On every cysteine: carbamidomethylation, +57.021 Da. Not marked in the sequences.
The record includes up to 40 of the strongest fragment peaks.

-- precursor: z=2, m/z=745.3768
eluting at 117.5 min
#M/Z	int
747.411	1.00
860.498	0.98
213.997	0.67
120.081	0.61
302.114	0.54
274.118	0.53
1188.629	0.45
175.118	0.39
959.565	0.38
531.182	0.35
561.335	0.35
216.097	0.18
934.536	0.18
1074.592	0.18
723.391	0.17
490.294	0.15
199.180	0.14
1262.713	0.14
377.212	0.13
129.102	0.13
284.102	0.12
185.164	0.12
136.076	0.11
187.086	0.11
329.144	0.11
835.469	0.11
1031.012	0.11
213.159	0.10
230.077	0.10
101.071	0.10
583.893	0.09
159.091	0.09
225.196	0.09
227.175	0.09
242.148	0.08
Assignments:
| m/z | ion |
|---|---|
| 747.41 | y6+ |
| 860.50 | y7+ |
| 302.11 | b2+ |
| 274.12 | a2+ |
| 1188.63 | y10+ |
| 175.12 | y1+ |
| 959.57 | y8+ |
| 531.18 | b4+ |
| 561.34 | y5+ |
| 1074.59 | y9+ |
| 490.29 | y4+ |
| 377.21 | y3+ |
| 284.10 | b2-H2O+ |
| 185.16 | internal VI-CO |
| 329.14 | internal NDV |
| 213.16 | internal VI |
| 230.08 | internal ND |
| 159.09 | W immonium |
Sequence: DWNDVIWAITTR
Confidence in the match: 0.99
Modified residues: none
Monoisotopic mass: 1488.7361 Da
Precursor mass error: +2.0 ppm
Backbone bonds with an ion: 9 of 11
Stretches of unproven order: D1-W2

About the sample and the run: The enzyme used for digestion was trypsin. The measurements were made on Q Exactive HF.